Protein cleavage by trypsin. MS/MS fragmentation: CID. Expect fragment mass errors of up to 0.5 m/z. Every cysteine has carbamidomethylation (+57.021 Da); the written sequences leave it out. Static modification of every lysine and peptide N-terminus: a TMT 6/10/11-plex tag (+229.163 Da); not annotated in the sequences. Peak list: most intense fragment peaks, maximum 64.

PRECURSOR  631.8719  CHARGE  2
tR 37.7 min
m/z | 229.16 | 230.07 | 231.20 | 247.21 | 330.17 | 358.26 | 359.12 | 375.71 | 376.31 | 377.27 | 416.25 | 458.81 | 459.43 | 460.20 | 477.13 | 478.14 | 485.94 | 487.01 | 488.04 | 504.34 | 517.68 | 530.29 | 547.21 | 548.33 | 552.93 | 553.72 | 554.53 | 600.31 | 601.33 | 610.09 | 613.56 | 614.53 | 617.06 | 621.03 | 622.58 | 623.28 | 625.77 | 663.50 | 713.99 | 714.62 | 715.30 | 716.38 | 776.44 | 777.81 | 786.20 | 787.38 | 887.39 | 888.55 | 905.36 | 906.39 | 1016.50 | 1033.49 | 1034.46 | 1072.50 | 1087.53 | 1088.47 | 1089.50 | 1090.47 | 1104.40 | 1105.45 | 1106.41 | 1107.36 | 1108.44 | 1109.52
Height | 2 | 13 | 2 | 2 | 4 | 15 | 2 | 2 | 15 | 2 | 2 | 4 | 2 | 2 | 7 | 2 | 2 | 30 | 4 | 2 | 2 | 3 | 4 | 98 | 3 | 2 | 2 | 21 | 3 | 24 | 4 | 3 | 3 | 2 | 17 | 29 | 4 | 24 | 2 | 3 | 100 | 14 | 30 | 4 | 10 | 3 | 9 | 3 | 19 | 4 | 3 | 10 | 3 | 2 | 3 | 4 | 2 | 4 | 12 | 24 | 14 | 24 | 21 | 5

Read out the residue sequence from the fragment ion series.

The precursor m/z of 631.8719 at charge 2+ translates to a neutral mass of 1261.729 Da.

Stepping through the y ions from the C-terminus, beginning from water plus a proton (19.018):
y1 376.31: +357.29 = K(+229.16)
y2 477.13: +100.82 = T
y3 548.33: +71.20 = A
y4 663.50: +115.17 = D
y5 776.44: +112.94 = L/I
y6 905.36: +128.92 = E
Difference between MH+ and the last y ion: 357.38 = Q with the terminal +229.16

The b series is read from the N-terminus and starts from a proton (1.007):
b2 487.01: +486.00 = a gap that fits A + W, or C(+57.02) + P, or E + Q, or R + T, after taking off the terminal +229.16 (order open)
b3 600.31: +113.30 = L/I
b4 715.30: +114.99 = D
b5 786.20: +70.90 = A
b6 887.39: +101.19 = T
Step from the last b ion to MH+ less water: 357.34 = K(+229.16)

matched_peptide = QELDATK; calculated_mass = 1261.728 Da. Note that the steps do not separate L from I.

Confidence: high
Explained peaks: a1 330.17, b1 or y1-H2O 358.26, y1 376.31, y1 iso1 377.27, y2 477.13, y2 iso1 478.14, b2 487.01, b2 iso1 488.04, y3-H2O 530.29, y3 548.33, b3 600.31, b3 iso1 601.33, prec-H2O++ 622.58, y4 663.50, b4 715.30, b4 iso1 716.38, y5 776.44, b5 786.20, b5 iso1 787.38, b6 887.39, y6 905.36, y6 iso1 906.39